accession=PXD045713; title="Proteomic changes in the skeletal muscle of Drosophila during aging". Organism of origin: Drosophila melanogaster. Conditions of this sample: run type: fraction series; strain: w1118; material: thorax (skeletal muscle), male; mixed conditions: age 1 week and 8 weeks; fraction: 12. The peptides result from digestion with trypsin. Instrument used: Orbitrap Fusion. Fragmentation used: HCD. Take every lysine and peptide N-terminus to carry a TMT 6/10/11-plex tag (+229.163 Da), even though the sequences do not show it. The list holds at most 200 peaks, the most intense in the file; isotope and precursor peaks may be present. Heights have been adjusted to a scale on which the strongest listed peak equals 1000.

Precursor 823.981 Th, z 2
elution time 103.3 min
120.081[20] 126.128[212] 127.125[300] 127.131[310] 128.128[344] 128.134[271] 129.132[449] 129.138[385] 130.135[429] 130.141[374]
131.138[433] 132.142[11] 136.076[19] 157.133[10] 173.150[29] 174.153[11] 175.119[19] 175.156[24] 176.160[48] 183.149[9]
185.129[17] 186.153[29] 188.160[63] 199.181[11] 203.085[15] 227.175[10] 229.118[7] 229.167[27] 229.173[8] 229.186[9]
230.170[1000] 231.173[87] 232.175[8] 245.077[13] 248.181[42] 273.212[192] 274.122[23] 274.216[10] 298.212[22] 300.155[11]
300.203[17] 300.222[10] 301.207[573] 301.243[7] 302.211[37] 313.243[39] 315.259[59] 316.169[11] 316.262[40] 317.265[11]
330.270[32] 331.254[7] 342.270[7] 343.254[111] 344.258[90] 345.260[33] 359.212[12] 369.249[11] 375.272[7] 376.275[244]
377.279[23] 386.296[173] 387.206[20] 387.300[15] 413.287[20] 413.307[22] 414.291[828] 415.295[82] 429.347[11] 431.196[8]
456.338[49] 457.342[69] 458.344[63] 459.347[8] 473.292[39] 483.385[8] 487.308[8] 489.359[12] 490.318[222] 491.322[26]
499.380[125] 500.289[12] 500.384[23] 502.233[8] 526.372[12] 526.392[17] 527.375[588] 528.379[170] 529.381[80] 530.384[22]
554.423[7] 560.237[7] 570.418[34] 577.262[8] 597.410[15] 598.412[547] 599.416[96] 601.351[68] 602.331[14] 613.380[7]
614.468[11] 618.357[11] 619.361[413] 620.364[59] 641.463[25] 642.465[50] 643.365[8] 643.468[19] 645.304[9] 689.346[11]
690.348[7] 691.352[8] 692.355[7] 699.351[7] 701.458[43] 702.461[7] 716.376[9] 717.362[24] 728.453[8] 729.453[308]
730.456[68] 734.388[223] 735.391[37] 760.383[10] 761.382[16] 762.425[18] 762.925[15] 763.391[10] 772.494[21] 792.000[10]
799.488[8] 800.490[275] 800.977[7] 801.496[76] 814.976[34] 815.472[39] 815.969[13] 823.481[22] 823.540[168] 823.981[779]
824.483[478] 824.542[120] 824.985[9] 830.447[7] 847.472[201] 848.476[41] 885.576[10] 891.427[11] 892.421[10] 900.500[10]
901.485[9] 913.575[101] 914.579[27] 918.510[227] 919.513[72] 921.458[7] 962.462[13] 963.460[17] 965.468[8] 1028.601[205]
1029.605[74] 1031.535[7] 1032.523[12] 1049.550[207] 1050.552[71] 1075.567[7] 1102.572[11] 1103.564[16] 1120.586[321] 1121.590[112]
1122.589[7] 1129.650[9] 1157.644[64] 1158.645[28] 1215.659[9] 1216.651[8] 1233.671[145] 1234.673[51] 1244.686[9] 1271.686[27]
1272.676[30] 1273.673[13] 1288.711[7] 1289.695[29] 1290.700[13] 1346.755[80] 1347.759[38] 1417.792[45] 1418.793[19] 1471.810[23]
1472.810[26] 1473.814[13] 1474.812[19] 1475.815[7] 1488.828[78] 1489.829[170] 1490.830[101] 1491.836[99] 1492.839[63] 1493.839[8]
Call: ALIAMALDENK
Assignment confidence: confident
Mods: only the fixed ones
Elemental formula: C67[13C]8H129N15[15N]2O21S
Calculated monoisotopic mass: 1645.9479 Da
Bonds covered: 10 of 10
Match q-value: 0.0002
Source protein: Nuclear autoantigenic sperm protein homolog (Nasp, Q9I7K6)
Position in protein: 110-120
Precursor neutral mass: 1645.947 Da
Fragment ions: y1 (376.275); y2 (490.318); y3 (619.361); y4 (734.388); y5 (847.472); y6 (918.510); y7 (1049.550); y8 (1120.586); y9 (1233.671); y10 (1346.755); b1 (301.207); b2 (414.291); b3 (527.375); b4 (598.412); b5 (729.453); b6 (800.490); b7 (913.575); b8 (1028.601); b9 (1157.644); b10 (1271.686); y2-NH3 (473.292); y3-H2O (601.351); y3-NH3 (602.331); y4-H2O (716.376); y4-NH3 (717.362); y5-NH3 (830.447); y6-H2O (900.500); y6-NH3 (901.485); y7-H2O (1031.535); y7-NH3 (1032.523); y8-H2O (1102.572); y8-NH3 (1103.564); y9-H2O (1215.659); a1 (273.212); a2 (386.296); a3 (499.380); a4 (570.418); a5 (701.458); a6 (772.494); a7 (885.576); a9 (1129.650); precursor-H2O^2 (814.976); precursor-NH3^2 (815.472); precursor^2 (823.981); internal IA-CO (157.133); internal IA (185.129); internal LI-CO (199.181); internal AM (203.085); internal LI (227.175); internal LD (229.118); internal DE (245.077); internal AMA (274.122); internal LIA (298.212); internal ALD (300.155); internal IAM (316.169); internal IAMA (387.206); internal MALD (431.196); cleaved tag (230.170); reporter (126.128); reporter (127.125); reporter (127.131); reporter (128.128); reporter (128.134); reporter (129.132); reporter (129.138); reporter (130.135); reporter (130.141); reporter (131.138); reporter isotope (132.142); cleaved tag isotope (231.173); cleaved tag 2nd isotope (232.175); a1 isotope (274.216); b1 isotope (302.211); y1 isotope (377.279); a2 isotope (387.300); b2 isotope (415.295); y2 isotope (491.322); a3 isotope (500.384); b3 isotope (528.379); b3 2nd isotope (529.381); b3 3rd isotope (530.384); b4 isotope (599.416); y3 isotope (620.364); a5 isotope (702.461); b5 isotope (730.456); y4 isotope (735.391); b6 isotope (801.496); precursor-NH3^2 isotope (815.969); precursor^2 isotope (824.483); precursor^2 2nd isotope (824.985); y5 isotope (848.476); b7 isotope (914.579); y6 isotope (919.513); b8 isotope (1029.605); y7 isotope (1050.552); y8 isotope (1121.590); y8 2nd isotope (1122.589); b9 isotope (1158.645); y9 isotope (1234.673); y10 isotope (1347.759)